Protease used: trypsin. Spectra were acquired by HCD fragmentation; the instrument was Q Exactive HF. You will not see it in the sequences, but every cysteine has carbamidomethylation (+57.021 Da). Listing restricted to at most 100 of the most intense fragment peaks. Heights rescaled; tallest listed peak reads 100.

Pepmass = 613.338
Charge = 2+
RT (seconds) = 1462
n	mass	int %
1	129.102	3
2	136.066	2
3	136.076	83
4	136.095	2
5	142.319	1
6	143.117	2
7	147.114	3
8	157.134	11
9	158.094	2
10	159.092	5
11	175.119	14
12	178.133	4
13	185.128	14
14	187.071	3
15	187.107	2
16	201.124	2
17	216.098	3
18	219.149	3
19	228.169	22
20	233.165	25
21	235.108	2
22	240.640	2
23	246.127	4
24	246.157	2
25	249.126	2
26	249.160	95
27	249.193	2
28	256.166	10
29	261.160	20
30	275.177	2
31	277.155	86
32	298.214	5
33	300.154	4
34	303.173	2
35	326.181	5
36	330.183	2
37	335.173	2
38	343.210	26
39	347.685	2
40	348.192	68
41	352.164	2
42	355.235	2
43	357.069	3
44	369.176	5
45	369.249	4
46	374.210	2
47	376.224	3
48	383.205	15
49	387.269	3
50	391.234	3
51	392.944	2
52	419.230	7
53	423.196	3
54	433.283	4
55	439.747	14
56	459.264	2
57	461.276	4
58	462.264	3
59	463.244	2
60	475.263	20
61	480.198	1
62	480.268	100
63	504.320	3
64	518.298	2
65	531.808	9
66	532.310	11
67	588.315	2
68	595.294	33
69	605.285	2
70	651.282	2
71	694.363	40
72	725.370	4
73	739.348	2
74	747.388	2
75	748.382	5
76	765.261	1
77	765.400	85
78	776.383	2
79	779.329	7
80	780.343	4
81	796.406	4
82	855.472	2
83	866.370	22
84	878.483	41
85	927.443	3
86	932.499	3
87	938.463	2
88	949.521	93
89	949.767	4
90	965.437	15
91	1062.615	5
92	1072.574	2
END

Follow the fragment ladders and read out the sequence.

Precursor m/z 613.338, charge 2+, neutral mass 1224.661 Da.

y ladder, read from the C-terminal end, beginning with water plus a proton (19.018):
y1 175.119: +156.101 = R
y2 246.157: +71.038 = A
y3 343.210: +97.053 = P
y4 480.268: +137.058 = H
y5 595.294: +115.026 = D
y6 694.363: +99.069 = V
y7 765.400: +71.037 = A
y8 878.483: +113.083 = L/I
y9 949.521: +71.038 = A
y10 1062.615: +113.094 = L/I
What is left from the last y ion to MH+: 163.05 = Y

b ions in order from the N-terminus, measured from a proton (1.007):
b2 277.155: +276.148 = a gap, perhaps L/I + Y
b3 348.192: +71.037 = A
b4 461.276: +113.084 = L/I
b5 532.310: +71.034 = A

The sequence assigned to this spectrum is YLALAVDHPAR, and its computed mass is 1224.662 Da. Caveat: nothing in these steps tells L from I.

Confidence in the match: 99%
Fragment ions:
| m/z | ion |
|---|---|
| 136.076 | imm Y |
| 157.134 | LA-28 internal |
| 158.094 | y1-17 |
| 175.119 | y1 |
| 185.128 | LA internal |
| 246.157 | y2 |
| 249.160 | a2 |
| 256.166 | ALA internal |
| 277.155 | b2 |
| 298.214 | LAL internal |
| 326.181 | y3-17 |
| 330.183 | b3-18 |
| 343.210 | y3 |
| 347.685 | y6^2 |
| 348.192 | b3 |
| 352.164 | VDH internal |
| 355.235 | ALAV internal |
| 369.249 | LALA internal |
| 383.205 | y7^2 |
| 423.196 | AVDH internal |
| 433.283 | a4 |
| 439.747 | y8^2 |
| 461.276 | b4 |
| 463.244 | y4-17 |
| 475.263 | y9^2 |
| 480.268 | y4 |
| 504.320 | a5 |
| 531.808 | y10^2 |
| 532.310 | b5 |
| 595.294 | y5 |
| 694.363 | y6 |
| 747.388 | y7-18 |
| 765.400 | y7 |
| 878.483 | y8 |
| 932.499 | y9-17 |
| 949.521 | y9 |
| 1062.615 | y10 |